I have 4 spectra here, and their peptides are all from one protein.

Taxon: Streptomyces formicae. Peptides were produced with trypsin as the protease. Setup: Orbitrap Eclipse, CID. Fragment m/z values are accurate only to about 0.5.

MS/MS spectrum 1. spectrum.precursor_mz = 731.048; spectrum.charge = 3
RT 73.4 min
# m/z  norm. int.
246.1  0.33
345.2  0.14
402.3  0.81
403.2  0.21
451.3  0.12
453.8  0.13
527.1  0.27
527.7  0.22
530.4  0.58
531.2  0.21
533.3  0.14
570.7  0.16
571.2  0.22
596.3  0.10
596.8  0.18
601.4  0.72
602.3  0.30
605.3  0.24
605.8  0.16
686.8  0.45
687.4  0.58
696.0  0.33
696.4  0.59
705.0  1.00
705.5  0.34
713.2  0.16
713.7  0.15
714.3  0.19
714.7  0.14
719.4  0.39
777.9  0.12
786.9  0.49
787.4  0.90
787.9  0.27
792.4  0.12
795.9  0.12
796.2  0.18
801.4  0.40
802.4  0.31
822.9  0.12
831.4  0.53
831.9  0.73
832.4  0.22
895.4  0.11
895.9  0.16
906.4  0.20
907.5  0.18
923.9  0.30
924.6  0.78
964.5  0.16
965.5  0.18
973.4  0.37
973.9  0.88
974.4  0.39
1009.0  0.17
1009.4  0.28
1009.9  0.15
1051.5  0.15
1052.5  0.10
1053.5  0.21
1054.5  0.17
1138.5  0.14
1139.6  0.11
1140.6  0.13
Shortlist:
1. (tmtpro)-DITGTGGFSSYSIAQGVAR | 99%
Fragment assignments:
246.1,y(2)
345.2,y(3)
402.3,y(4)
403.2,y(4) M+1
530.4,y(5)
531.2,y(5) M+1
533.3,b(2)
570.7,b(9)++
601.4,y(6)
602.3,y(6) M+1
605.3,b(10)-H2O++
696.0,b(11)++
714.3,y(7)
786.9,b(13)-H2O++
792.4,b(5)
796.2,b(13)++
801.4,y(8)
831.9,b(14)++
895.9,b(15)++
906.4,b(7)
923.9,b(16)++
964.5,y(9) or b(17)-H2O++
973.9,b(17)++
1009.0,b(18)++
1051.5,y(10)
1052.5,y(10) M+1
1053.5,b(8)
1054.5,b(8) M+1
1138.5,y(11)
1139.6,y(11) M+1
1140.6,b(9)

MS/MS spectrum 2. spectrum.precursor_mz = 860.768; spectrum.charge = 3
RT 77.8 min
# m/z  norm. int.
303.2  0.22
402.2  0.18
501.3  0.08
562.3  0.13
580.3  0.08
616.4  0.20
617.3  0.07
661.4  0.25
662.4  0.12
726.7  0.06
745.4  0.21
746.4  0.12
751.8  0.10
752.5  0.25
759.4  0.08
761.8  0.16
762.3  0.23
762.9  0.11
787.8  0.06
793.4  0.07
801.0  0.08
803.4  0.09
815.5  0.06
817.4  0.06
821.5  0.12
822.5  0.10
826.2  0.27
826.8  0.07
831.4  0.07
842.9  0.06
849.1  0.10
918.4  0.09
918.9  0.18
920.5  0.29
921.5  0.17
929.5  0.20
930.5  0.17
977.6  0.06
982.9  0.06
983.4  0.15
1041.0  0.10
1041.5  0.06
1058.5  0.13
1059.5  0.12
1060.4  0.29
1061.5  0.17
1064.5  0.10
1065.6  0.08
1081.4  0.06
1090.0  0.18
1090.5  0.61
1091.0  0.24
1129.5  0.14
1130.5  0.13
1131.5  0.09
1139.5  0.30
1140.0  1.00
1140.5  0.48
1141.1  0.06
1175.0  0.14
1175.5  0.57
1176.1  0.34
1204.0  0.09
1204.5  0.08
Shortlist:
1. (tmtpro)-SAVVC(cam)VGSSDGQAEALEDVVAGR | 99%
Fragment assignments:
303.2,y(3)
402.2,y(4)
501.3,y(5)
562.3,b(3)
616.4,y(6)
617.3,y(6) M+1
661.4,b(4)
745.4,y(7)
746.4,y(7) M+1
762.3,b(13)++
803.4,b(5)-H2O
817.4,b(14)-H2O++
821.5,b(5)
831.4,y(17)++
918.9,b(16)++
920.5,b(6)
921.5,b(6) M+1
929.5,y(9)
977.6,b(7)
982.9,b(17)++
1041.0,b(18)++
1041.5,y(10)-NH3
1058.5,y(10)
1064.5,b(8)
1065.6,b(8) M+1
1090.5,b(19)++
1129.5,y(11)
1130.5,y(11) M+1
1140.0,b(20)++
1175.5,b(21)++

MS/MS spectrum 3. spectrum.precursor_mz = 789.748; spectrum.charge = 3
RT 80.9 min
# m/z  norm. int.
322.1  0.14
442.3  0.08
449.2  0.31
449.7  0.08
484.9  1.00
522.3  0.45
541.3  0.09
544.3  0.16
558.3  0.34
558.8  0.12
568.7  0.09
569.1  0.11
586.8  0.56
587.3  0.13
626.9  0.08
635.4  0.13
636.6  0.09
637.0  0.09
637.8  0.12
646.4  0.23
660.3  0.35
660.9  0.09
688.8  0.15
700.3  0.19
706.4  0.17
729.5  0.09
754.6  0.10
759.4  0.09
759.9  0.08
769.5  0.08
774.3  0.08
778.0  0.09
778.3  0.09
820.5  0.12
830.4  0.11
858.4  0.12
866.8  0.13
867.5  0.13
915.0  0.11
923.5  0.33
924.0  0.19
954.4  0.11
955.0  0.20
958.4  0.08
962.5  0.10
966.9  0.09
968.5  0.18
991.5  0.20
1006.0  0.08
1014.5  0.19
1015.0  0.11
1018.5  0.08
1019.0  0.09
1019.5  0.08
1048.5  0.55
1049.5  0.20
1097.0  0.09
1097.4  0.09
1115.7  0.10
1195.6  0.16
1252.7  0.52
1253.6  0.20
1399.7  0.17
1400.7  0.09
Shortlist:
1. (tmtpro)-HVQNNAFGFGGNNAISIFR | 99%
Fragment assignments:
322.1,y(2)
442.3,b(1)
449.2,b(5)++
484.9,b(6)++
522.3,y(4)
541.3,b(2)
558.3,b(7)++
586.8,b(8)++
626.9,y(12)++
635.4,y(5)
660.3,b(9)++
688.8,b(10)++
700.3,y(13)++
706.4,y(6)
774.3,b(12)++
820.5,y(7)
866.8,b(14)++
923.5,b(15)++
966.9,b(16)++
968.5,b(6)
991.5,y(9)
1014.5,b(17)-H2O++
1048.5,y(10)
1049.5,y(10) M+1
1097.0,b(18)++
1115.7,b(7)
1195.6,y(11)
1252.7,y(12)
1253.6,y(12) M+1
1399.7,y(13)
1400.7,y(13) M+1

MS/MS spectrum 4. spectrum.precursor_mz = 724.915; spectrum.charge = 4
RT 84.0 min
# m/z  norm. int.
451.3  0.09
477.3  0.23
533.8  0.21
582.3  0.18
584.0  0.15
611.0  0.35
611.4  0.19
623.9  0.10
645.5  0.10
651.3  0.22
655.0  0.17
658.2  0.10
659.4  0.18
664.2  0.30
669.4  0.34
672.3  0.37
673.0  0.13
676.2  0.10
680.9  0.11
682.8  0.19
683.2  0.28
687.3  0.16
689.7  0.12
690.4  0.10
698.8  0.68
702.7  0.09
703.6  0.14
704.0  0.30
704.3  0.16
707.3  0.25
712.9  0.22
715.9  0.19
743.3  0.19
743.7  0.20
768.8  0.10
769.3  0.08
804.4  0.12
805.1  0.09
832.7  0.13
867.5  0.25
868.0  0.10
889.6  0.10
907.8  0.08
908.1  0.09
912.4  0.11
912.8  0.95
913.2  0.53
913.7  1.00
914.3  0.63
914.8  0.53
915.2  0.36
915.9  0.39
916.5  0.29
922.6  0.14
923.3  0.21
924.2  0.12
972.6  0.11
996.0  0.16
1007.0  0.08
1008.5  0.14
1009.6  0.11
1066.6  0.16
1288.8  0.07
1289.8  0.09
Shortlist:
1. (tmtpro)-SRFEELPPLYAGMK(tmtpro)PGILGGR | 99%
Fragment assignments:
477.3,b(5)++
533.8,b(6)++
611.0,y(15)+++
645.5,y(10)++
651.3,y(7)-H2O
669.4,y(7)
680.9,y(11)++
768.8,b(10)++
804.4,b(11)++
867.5,y(14)++
907.8,y(15)-NH3++
972.6,y(16)++
1066.6,b(6)
1289.8,y(10)

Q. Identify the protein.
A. 3-oxoacyl-[acyl-carrier-protein] synthase, KASII (KY5_4558c, A0A291QDI7).

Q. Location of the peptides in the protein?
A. SRFEELPPLYAGMKPGILGGR (44-64), SAVVCVGSSDGQAEALEDVVAGR (114-136), DITGTGGFSSYSIAQGVAR (138-156), HVQNNAFGFGGNNAISIFR (385-403).

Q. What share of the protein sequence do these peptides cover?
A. Coverage by residue: 82 of 406 (20%).